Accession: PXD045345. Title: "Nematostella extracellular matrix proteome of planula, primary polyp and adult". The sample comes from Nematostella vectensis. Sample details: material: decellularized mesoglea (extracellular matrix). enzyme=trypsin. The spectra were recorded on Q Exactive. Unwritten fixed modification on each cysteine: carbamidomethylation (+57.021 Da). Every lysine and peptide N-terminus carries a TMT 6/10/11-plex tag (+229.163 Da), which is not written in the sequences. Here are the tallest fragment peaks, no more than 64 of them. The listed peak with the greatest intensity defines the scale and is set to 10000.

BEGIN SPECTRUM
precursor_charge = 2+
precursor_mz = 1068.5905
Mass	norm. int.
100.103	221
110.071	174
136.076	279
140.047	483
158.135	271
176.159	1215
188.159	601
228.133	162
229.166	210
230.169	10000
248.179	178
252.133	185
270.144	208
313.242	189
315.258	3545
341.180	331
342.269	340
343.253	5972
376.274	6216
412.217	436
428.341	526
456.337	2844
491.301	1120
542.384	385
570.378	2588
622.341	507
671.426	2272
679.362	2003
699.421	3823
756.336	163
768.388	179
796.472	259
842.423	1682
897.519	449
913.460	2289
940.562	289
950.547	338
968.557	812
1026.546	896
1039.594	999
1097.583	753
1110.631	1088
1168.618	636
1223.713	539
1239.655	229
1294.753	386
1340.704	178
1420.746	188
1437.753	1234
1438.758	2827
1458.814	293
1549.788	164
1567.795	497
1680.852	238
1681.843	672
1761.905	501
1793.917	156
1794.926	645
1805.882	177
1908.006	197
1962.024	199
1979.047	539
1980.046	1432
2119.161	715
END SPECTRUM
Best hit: IINEPTAAAIAYGMDK (firm, 99%)
Chemical formula: C90[13C]8H160N20[15N]2O28S; Source protein: Endoplasmic reticulum chaperone BIP (NEMVEDRAFT_v1g216823, A7SSL5); Protein positions: 202-217; Organism: Nematostella vectensis
Labelled peaks: tag ion at 230.169; y1 at 376.274; b1 at 343.253; b4 at 699.421; a1 at 315.258; b2 at 456.337; b3 at 570.378; y6 at 913.460; a4 at 671.426; y4 at 679.362; y5 at 842.423; y12 at 1437.753; y2 at 491.301; b9 at 1110.631; b8 at 1039.594; y7 at 1026.546; b7 at 968.557; y8 at 1097.583; y9 at 1168.618; b10 at 1223.713; a2 at 428.341; y3 at 622.341; b6 at 897.519; PTAAA internal at 412.217; b11 at 1294.753; a3 at 542.384; b7-18 at 950.547; PTAA internal at 341.180; a7 at 940.562; immonium Y at 136.076; b5 at 796.472; y14 at 1680.852; y10 at 1239.655; PTA internal at 270.144; PTA-18 internal at 252.133; y11 at 1340.704; IN internal at 228.133; y15 at 1793.917